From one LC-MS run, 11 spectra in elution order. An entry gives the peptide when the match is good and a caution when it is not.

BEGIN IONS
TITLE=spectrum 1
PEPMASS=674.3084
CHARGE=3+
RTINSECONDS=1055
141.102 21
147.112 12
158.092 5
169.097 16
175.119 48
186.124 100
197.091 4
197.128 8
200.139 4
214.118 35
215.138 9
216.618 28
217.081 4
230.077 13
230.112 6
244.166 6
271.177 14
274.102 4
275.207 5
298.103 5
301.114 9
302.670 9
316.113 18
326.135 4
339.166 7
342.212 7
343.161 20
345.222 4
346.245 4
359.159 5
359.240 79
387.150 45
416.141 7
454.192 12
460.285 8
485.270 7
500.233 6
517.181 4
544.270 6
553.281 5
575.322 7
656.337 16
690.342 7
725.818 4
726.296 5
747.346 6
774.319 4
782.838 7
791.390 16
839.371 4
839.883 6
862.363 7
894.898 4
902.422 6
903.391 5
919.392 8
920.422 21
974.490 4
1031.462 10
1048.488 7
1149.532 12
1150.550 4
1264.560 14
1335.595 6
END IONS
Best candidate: NVELNDADTQETDDNAKK as its M+1 isotope
Confidence in the match: very high
Theoretical neutral mass: 2018.9029 Da
Taxon: Echinococcus multilocularis
Explained peaks:
147.112	y1
275.207	y2
346.245	y3
460.285	y4
575.322	y5
690.342	y6
791.390	y7
920.422	y8
1048.488	y9
1149.532	y10
1264.560	y11
1335.595	y12
725.818	y13^2
782.838	y14^2
839.371	y15^2
214.118	b2
343.161	b3
902.422	y8-H2O
903.391	y8-NH3
1031.462	y9-NH3
774.319	y14-NH3^2
894.898	y16-H2O^2
197.091	b2-NH3
326.135	b3-NH3
186.124	a2
200.139	internal AK
217.081	internal DT
230.077	internal ND
230.112	internal TQ
301.114	internal NDA
416.141	internal NDAD

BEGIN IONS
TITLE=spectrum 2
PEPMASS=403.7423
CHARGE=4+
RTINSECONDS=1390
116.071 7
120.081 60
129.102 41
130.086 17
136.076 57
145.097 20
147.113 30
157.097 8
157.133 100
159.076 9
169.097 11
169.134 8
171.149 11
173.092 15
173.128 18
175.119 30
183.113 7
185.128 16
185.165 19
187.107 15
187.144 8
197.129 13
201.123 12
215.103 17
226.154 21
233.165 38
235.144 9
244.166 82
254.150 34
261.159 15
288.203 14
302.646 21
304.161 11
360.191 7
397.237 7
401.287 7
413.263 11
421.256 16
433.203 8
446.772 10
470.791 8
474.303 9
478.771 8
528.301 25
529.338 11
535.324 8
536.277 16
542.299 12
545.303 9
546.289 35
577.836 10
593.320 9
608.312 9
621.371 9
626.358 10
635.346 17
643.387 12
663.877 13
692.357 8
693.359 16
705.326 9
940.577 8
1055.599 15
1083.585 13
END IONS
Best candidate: AIVDAGRKPPVYVPK as its M+2 isotope
Confidence in the match: moderate
Explained peaks:
147.113	y1
244.166	y2
663.877	y12^2
185.128	b2
129.102	y1-H2O
130.086	y1-NH3
226.154	y2-H2O
397.237	b8-H2O^2
157.133	a2
360.191	internal PVY
413.263	internal AGRK
136.076	immonium Y

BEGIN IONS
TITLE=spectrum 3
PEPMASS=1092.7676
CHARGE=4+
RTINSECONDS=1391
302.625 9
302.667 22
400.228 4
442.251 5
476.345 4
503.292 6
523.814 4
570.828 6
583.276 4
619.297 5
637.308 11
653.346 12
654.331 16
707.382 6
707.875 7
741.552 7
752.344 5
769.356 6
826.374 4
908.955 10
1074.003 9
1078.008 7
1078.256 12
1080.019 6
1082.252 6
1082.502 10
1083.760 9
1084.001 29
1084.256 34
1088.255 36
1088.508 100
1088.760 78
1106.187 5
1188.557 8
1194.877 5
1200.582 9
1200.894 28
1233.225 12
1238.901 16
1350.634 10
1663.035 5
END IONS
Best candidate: ERRPN(+0.98)DVGEREAEEPVESEAAAEHHESGEAIRPAEVTQR
Confidence in the match: low
Explained peaks:
503.292	y4
570.828	y10^2
707.382	y13^2
908.955	y16^2
1080.019	y20^2
1350.634	y25^2
1200.582	y33^3
1238.901	y34^3
442.251	b3
654.331	b5
769.356	b6
637.308	b5-NH3
826.374	b14-NH3^2
1088.255	precursor-H2O^4
1088.508	precursor-NH3^4
1088.760	precursor-NH3^4 13C

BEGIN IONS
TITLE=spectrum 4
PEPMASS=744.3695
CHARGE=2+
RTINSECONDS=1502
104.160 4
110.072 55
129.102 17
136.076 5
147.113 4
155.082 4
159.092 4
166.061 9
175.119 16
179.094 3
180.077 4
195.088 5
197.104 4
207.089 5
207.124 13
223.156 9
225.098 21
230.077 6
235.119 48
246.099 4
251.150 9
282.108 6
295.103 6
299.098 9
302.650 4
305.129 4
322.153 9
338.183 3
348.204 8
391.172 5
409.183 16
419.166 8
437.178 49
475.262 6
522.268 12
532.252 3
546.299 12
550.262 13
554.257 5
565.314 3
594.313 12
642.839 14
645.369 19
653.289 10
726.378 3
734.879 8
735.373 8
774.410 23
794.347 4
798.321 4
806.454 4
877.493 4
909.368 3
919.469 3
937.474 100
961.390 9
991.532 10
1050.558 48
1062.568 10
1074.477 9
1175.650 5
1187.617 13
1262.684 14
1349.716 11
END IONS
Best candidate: DSPHIYEVASNVR as its M+1 isotope
Confidence in the match: very high
Theoretical neutral mass: 1485.7212 Da
Taxon: Echinococcus multilocularis
Explained peaks:
175.119	y1
475.262	y4
546.299	y5
645.369	y6
774.410	y7
937.474	y8
1050.558	y9
1187.617	y10
594.313	y10^2
642.839	y11^2
437.178	b4
550.262	b5
919.469	y8-H2O
282.108	b3-H2O
419.166	b4-H2O
532.252	b5-H2O
409.183	a4
522.268	a5
207.124	internal PH-CO
223.156	internal HI-CO
235.119	internal PH
251.150	internal HI
322.153	internal SPH
348.204	internal PHI
110.072	immonium H
136.076	immonium Y

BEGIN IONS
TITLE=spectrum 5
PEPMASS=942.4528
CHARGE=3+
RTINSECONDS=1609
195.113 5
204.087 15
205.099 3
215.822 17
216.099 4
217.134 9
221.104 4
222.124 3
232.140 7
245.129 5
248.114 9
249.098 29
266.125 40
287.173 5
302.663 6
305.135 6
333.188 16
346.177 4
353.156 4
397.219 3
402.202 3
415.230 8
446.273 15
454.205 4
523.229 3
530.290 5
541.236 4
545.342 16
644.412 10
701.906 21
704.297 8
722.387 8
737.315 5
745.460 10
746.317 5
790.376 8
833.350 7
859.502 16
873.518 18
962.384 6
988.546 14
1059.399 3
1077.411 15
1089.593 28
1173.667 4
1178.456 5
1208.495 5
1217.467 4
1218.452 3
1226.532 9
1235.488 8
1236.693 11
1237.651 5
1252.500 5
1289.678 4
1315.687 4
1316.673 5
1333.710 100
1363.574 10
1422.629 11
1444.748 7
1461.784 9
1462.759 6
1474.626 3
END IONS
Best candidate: HQSTSYEEDTGKQPFTENTVVITGR as its M+1 isotope
Confidence in the match: very high
Theoretical neutral mass: 2823.3311 Da
Taxon: Echinococcus multilocularis
Explained peaks:
232.140	y2
333.188	y3
446.273	y4
545.342	y5
644.412	y6
745.460	y7
859.502	y8
988.546	y9
1089.593	y10
1333.710	y12
1461.784	y13
266.125	b2
353.156	b3
454.205	b4
541.236	b5
704.297	b6
833.350	b7
962.384	b8
1077.411	b9
1178.456	b10
1235.488	b11
1363.574	b12
746.317	b13^2
1315.687	y12-H2O
1316.673	y12-NH3
1444.748	y13-NH3
722.387	y13-H2O^2
248.114	b2-H2O
249.098	b2-NH3
523.229	b5-H2O
1059.399	b9-H2O
1217.467	b11-H2O
1218.452	b11-NH3
1474.626	b13-NH3
737.315	b13-H2O^2
216.099	internal QS
217.134	internal PF-CO
245.129	internal PF
287.173	internal TGK
346.177	internal PFT
415.230	internal TGKQ

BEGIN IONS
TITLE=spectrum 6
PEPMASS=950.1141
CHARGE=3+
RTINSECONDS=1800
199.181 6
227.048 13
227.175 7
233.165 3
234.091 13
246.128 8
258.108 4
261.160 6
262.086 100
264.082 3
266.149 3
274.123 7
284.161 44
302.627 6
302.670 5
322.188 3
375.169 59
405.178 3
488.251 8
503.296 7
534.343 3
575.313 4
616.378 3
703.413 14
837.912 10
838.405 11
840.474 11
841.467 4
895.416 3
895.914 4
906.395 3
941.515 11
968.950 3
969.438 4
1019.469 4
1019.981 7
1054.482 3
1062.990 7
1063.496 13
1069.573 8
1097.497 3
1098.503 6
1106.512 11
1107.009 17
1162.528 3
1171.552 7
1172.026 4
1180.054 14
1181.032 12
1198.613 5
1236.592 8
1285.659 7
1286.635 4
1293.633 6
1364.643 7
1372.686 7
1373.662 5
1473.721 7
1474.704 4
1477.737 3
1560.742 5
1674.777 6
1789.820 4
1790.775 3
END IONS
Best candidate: TC(+57.02)IIFSSTFDNSTSSEQTHSLRAEK as its M+2 isotope
Confidence in the match: very high
Theoretical neutral mass: 2845.3189 Da
Taxon: Echinococcus multilocularis
Explained peaks:
503.296	y4
616.378	y5
703.413	y6
840.474	y7
941.515	y8
1069.573	y9
1198.613	y10
1285.659	y11
1372.686	y12
1473.721	y13
1560.742	y14
1674.777	y15
837.912	y15^2
1789.820	y16
895.416	y16^2
968.950	y17^2
1019.469	y18^2
1062.990	y19^2
1106.512	y20^2
1180.054	y21^2
1236.592	y22^2
262.086	b2
375.169	b3
488.251	b4
1054.482	y19-NH3^2
1097.497	y20-H2O^2
1171.552	y21-NH3^2
1364.643	y24-NH3^2
234.091	a2
199.181	internal II-CO
227.175	internal II
233.165	internal IF-CO
246.128	internal C(+57.02)I-CO
258.108	internal EQ
261.160	internal IF
274.123	internal C(+57.02)I
895.914	y16^2 13C
1063.496	y19^2 13C
1107.009	y20^2 13C

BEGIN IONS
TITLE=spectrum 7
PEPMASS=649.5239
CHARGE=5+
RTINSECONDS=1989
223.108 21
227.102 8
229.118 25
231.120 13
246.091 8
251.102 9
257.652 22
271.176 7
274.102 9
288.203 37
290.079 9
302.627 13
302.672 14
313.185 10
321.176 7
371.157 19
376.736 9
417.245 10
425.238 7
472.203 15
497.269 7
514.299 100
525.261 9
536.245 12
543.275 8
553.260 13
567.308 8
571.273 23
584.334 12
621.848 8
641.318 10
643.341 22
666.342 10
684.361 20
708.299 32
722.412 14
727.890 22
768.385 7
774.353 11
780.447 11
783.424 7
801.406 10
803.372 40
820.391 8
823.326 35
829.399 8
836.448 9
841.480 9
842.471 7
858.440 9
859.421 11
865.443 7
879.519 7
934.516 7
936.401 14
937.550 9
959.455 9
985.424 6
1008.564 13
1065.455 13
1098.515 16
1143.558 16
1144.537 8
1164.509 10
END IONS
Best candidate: TPSADVLVFDYTKHPSKPDPSGVC(+57.02)EPELR as its M+2 isotope
Confidence in the match: high
Theoretical neutral mass: 3240.5761 Da
Taxon: Echinococcus multilocularis
Explained peaks:
288.203	y2
417.245	y3
514.299	y4
257.652	y4^2
643.341	y5
803.372	y6
959.455	y8
1143.558	y10
820.391	y21^3
472.203	b5
571.273	b6
684.361	b7
783.424	b8
271.176	y2-NH3
497.269	y4-NH3
553.260	b6-H2O
666.342	b7-H2O
543.275	a6
274.102	internal SAD
313.185	internal PSK
371.157	internal PSAD

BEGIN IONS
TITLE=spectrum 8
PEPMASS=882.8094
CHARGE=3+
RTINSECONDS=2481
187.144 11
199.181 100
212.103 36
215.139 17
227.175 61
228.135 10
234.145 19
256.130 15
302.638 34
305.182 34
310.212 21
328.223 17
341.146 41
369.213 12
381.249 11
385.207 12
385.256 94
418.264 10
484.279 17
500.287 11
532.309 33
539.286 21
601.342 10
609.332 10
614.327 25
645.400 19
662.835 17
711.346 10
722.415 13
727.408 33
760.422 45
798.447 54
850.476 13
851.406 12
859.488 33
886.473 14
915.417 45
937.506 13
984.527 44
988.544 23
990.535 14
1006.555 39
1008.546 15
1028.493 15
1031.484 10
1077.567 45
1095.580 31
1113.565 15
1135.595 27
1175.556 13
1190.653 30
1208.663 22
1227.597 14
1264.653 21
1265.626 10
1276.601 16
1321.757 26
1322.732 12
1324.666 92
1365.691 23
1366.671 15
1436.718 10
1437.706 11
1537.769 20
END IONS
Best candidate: LLGTSHLQSASILPNEWALNDPIR as its M+1 isotope
Confidence in the match: very high
Theoretical neutral mass: 2644.3973 Da
Taxon: Echinococcus multilocularis
Explained peaks:
385.256	y3
500.287	y4
614.327	y5
727.408	y6
798.447	y7
984.527	y8
1113.565	y9
1227.597	y10
1324.666	y11
662.835	y11^2
227.175	b2
609.332	b6
722.415	b7
850.476	b8
937.506	b9
1008.546	b10
1095.580	b11
1208.663	b12
1321.757	b13
990.535	b10-H2O
1077.567	b11-H2O
539.286	b11-H2O^2
1190.653	b12-H2O
199.181	a2
212.103	internal PN
228.135	internal LN
341.146	internal PNE
711.346	internal PNEWAL

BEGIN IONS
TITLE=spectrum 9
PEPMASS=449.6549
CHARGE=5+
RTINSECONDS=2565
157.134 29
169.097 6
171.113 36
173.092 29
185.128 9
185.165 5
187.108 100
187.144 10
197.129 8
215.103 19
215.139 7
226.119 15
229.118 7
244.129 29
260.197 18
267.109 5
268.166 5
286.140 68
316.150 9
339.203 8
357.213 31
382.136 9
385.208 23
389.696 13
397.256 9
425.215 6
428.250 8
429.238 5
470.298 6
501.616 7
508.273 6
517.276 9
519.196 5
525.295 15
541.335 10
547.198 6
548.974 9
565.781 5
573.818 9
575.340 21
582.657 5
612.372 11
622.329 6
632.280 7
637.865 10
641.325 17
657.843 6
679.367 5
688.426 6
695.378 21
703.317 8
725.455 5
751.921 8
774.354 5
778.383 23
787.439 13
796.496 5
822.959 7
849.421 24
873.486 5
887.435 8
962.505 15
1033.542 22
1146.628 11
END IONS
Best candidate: GIDVITAAIDKLALAHDEHIK as its M+1 isotope
Confidence in the match: very high
Theoretical neutral mass: 2242.2321 Da
Taxon: Echinococcus multilocularis
Explained peaks:
260.197	y2
397.256	y3
641.325	y5
778.383	y6
389.696	y6^2
849.421	y7
425.215	y7^2
962.505	y8
1033.542	y9
517.276	y9^2
1146.628	y10
573.818	y10^2
637.865	y11^2
695.378	y12^2
751.921	y13^2
501.616	y13^3
787.439	y14^2
525.295	y14^3
822.959	y15^2
548.974	y15^3
873.486	y16^2
582.657	y16^3
171.113	b2
286.140	b3
385.208	b4
508.273	y9-H2O^2
357.213	a4
157.134	internal AI-CO
173.092	internal TA
185.128	internal AI
187.108	internal DV-CO
187.144	internal IT-CO
197.129	internal IT-H2O
215.103	internal DV
215.139	internal IT
229.118	internal ID
244.129	internal DK
267.109	internal EH
382.136	internal HDE
428.250	internal AIDK
470.298	internal IDKL
519.196	internal HDEH

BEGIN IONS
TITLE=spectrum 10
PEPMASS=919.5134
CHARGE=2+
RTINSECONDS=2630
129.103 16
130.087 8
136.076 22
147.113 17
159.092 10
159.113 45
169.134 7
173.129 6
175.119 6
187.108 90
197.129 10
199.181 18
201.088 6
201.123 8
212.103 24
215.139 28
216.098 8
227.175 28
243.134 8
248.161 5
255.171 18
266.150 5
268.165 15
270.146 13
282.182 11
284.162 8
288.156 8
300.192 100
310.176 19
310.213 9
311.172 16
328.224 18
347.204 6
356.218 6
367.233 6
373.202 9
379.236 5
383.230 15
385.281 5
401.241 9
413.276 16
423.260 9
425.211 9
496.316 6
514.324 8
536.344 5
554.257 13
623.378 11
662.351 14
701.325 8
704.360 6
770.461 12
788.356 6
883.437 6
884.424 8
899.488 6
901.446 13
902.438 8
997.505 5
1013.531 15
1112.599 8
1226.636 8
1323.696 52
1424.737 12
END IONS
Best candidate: SVILTPNVNEFSLLYK as its M+1 isotope
Confidence in the match: very high
Theoretical neutral mass: 1836.0033 Da
Taxon: Echinococcus multilocularis
Explained peaks:
147.113	y1
310.176	y2
423.260	y3
536.344	y4
623.378	y5
899.488	y7
1013.531	y8
1112.599	y9
1226.636	y10
1323.696	y11
662.351	y11^2
1424.737	y12
187.108	b2
300.192	b3
413.276	b4
514.324	b5
129.103	y1-H2O
130.087	y1-NH3
704.360	y12-NH3^2
282.182	b3-H2O
496.316	b5-H2O
159.113	a2
385.281	a4
173.129	internal SL-CO
197.129	internal LT-H2O
199.181	internal IL-CO
201.123	internal SL
212.103	internal PN
215.139	internal LT
227.175	internal IL
310.213	internal ILT-H2O
311.172	internal PNV
328.224	internal ILT
425.211	internal PNVN
554.257	internal PNVNE
701.325	internal PNVNEF
136.076	immonium Y

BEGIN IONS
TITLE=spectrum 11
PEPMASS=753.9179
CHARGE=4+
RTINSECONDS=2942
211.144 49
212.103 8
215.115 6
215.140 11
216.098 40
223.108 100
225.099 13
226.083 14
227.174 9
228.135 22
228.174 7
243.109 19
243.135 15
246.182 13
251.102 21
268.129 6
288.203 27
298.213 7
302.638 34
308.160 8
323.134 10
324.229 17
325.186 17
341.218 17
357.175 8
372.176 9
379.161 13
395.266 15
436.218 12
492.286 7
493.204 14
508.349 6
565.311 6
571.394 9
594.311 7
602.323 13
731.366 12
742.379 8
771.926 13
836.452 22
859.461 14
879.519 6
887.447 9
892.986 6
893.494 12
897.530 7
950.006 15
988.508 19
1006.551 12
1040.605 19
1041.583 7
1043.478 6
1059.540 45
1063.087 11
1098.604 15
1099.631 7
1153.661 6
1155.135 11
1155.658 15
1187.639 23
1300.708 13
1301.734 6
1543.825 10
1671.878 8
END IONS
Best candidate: SYQNPLIALLNIELELKAEKENAEIR as its M+1 isotope
Confidence in the match: very high
Theoretical neutral mass: 3010.6339 Da
Taxon: Echinococcus multilocularis
Explained peaks:
288.203	y2
602.323	y5
731.366	y6
859.461	y7
988.508	y8
1059.540	y9
1187.639	y10
594.311	y10^2
1300.708	y11
771.926	y13^2
1671.878	y14
836.452	y14^2
892.986	y15^2
950.006	y16^2
1006.551	y17^2
1063.087	y18^2
1098.604	y19^2
1155.135	y20^2
251.102	b2
379.161	b3
493.204	b4
887.447	b8
357.175	y6-H2O^2
223.108	a2
211.144	internal PL
212.103	internal NP
215.115	internal QN-CO
215.140	internal IE-CO
227.174	internal LI
228.135	internal LN
243.109	internal QN
243.135	internal IE
298.213	internal LIA
324.229	internal PLI
325.186	internal NPL
341.218	internal LLN
372.176	internal ELE
395.266	internal PLIA
508.349	internal PLIAL
893.494	y15^2 13C

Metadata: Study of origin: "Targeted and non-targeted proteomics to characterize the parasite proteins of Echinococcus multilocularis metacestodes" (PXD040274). The analysed material came from Echinococcus multilocularis. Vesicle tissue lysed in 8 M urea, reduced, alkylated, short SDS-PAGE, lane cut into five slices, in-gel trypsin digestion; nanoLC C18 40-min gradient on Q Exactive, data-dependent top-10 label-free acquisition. Conditions of this sample: material: metacestode vesicle tissue; method: nanoLC C18, Q Exactive, data-dependent label-free. Proteins were cut into peptides with trypsin. Fragmentation was done with HCD.